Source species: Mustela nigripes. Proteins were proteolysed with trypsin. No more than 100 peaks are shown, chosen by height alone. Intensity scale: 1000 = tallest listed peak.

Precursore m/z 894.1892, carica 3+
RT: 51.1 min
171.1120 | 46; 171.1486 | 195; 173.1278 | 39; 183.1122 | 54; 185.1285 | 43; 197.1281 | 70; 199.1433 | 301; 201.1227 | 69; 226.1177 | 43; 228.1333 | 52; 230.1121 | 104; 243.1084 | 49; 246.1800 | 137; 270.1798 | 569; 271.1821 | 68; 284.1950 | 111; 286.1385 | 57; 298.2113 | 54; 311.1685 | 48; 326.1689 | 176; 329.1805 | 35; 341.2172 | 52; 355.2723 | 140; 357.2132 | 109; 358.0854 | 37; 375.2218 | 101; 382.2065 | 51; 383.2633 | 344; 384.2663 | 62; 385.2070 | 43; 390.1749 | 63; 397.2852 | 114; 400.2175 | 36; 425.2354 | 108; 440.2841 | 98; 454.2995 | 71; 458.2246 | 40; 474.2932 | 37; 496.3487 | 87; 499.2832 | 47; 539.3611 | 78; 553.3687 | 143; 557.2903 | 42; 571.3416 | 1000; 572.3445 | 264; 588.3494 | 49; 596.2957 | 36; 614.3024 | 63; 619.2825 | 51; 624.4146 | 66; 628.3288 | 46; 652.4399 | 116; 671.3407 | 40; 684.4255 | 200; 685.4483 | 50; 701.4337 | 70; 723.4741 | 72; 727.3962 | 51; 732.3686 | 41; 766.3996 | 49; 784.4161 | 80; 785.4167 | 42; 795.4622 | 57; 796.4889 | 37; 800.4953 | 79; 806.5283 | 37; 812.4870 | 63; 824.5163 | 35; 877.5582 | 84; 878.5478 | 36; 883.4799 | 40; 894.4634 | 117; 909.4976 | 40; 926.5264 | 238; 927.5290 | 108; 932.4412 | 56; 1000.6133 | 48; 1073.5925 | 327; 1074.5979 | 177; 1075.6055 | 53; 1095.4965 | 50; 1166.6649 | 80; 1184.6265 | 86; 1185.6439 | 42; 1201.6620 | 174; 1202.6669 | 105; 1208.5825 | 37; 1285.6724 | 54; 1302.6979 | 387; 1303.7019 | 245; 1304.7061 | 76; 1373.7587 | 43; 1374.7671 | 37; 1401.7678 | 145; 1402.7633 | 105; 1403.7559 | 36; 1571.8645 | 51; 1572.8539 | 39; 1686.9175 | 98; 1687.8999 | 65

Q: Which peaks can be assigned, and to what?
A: 246.1800 (y_2 +VK), 375.2218 (y_3 +E), 474.2932 (y_4 +V), 571.3416 (y_5 +P), 684.4255 (y_6 +L), 812.4870 (y_7 +Q), 926.5264 (y_8 +N), 1073.5925 (y_9 +F), 1201.6620 (y_10 +Q), 1302.6979 (y_11 +T), 1401.7678 (y_12 +V), 1571.8645 (y_14 +GL), 199.1433 (b_2 +VV), 270.1798 (b_3 +A), 383.2633 (b_4 +L), 496.3487 (b_5 +I), 553.3687 (b_6 +G), 652.4399 (b_7 +V), 723.4741 (b_8 +A), 824.5163 (b_9 +T), 1166.6649 (b_13), 357.2132 (y_3-H2O), 795.4622 (y_7-NH3), 909.4976 (y_8-NH3), 1184.6265 (y_10-NH3), 1285.6724 (y_11-NH3), 171.1486 (a_2), 171.1120 (internal VA), 173.1278 (internal VT-CO), 183.1122 (internal VT-H2O), 185.1285 (internal AL), 197.1281 (internal PV), 201.1227 (internal VT), 228.1333 (internal GVA), 230.1121 (internal TQ), 243.1084 (internal NQ), 284.1950 (internal VAL), 286.1385 (internal AVD), 298.2113 (internal ALI), 311.1685 (internal VTQ-H2O), 326.1689 (internal PVE), 329.1805 (internal VTQ), 341.2172 (internal IGVA), 385.2070 (internal VDGL), 390.1749 (internal QFN), 425.2354 (internal PVEV), 271.1821 (b_3 isotope), 384.2663 (b_4 isotope), 572.3445 (y_5 isotope), 927.5290 (y_8 isotope), 1074.5979 (y_9 isotope), 1075.6055 (y_9 2nd isotope), 1202.6669 (y_10 isotope), 1303.7019 (y_11 isotope), 1304.7061 (y_11 2nd isotope), 1402.7633 (y_12 isotope), 1403.7559 (y_12 2nd isotope)

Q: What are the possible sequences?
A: VVALIGVATAVDGLVTQFNQLPVEVK
Match probability: 90%
Looks chimeric with: MPTIVSSTDYLVTANSSLVIITAGAR, 3+, precursor 894.14. Ions: 800.4953 (y_8), 932.4412 (b_9), 1000.6133 (y_10), 1095.4965 (b_10), 1208.5825 (b_11)